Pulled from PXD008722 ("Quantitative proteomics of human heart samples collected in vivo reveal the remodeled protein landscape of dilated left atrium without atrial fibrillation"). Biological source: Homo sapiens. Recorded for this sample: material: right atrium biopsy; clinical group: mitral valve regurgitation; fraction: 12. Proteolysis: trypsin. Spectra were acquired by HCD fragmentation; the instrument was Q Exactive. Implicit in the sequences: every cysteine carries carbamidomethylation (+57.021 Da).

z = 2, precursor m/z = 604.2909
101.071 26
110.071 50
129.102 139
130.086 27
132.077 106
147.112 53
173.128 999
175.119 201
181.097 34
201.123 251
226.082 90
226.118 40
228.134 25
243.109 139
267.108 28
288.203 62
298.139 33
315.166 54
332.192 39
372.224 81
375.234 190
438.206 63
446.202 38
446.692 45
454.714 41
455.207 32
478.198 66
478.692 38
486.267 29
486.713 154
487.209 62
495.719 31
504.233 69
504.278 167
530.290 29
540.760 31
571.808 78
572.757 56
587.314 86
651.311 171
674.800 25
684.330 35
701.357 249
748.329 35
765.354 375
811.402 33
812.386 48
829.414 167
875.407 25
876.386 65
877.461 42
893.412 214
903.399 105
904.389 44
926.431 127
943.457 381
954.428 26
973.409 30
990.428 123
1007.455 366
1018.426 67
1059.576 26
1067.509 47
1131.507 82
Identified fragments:
175.12 y1 +R
288.20 y2 +L
375.23 y3 +S
504.28 y4 +E
651.31 y5 +M[Oxidation]
765.35 y6 +N
893.41 y7 +Q
1007.46 y8 +N
504.23 y8 2+
201.12 b2 +SL
315.17 b3 +N
486.27 y4-H2O
587.31 y5-CH4SO
701.36 y6-CH4SO
748.33 y6-NH3
829.41 y7-CH4SO
875.41 y7-H2O
876.39 y7-NH3
438.21 y7-H2O 2+
943.46 y8-CH4SO
990.43 y8-NH3
495.72 y8-NH3 2+
298.14 b3-NH3
173.13 a2
228.13 LN internal
243.11 NQ internal
101.07 imm(Q)
Interpretation: SLNQNM[Oxidation]ESLR
Conf.: very high, 99%
Lower-ranked matches: none found
Mods: oxidation on M6
Formula: C47H82N16O19S
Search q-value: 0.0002
From protein: Spectrin alpha chain, erythrocytic 1 (SPTA1, P02549)
Location: 876-885
Measured neutral mass: 1206.567 Da